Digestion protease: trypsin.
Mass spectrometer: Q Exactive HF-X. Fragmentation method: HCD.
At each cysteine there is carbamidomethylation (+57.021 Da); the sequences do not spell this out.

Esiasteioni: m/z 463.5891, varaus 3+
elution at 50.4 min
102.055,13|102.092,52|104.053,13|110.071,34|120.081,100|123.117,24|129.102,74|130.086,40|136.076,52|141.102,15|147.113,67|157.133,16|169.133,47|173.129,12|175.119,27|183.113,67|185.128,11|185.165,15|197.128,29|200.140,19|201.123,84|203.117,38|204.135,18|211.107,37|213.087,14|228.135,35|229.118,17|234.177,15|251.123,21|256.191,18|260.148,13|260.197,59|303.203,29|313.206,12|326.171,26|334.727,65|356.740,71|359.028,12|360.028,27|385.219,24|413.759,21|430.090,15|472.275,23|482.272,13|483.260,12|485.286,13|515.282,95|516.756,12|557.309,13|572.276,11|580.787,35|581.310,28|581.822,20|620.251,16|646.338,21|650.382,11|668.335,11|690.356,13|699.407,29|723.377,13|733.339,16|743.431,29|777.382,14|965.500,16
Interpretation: RIDPADAYVLQK
Match probability: 85%
Not ruled out: anything else, 15%
Modifications: none
Formula: C62H101N17O19
Precursor error: -0.4 ppm
Intensity explained: 16%
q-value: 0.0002
Measured neutral mass: 1387.745 Da
Assigned peaks:
129.102 y1-H2O
130.086 y1-NH3
136.076 immonium Y
147.113 y1
385.219 b3
482.272 b4
650.382 y5
668.335 b6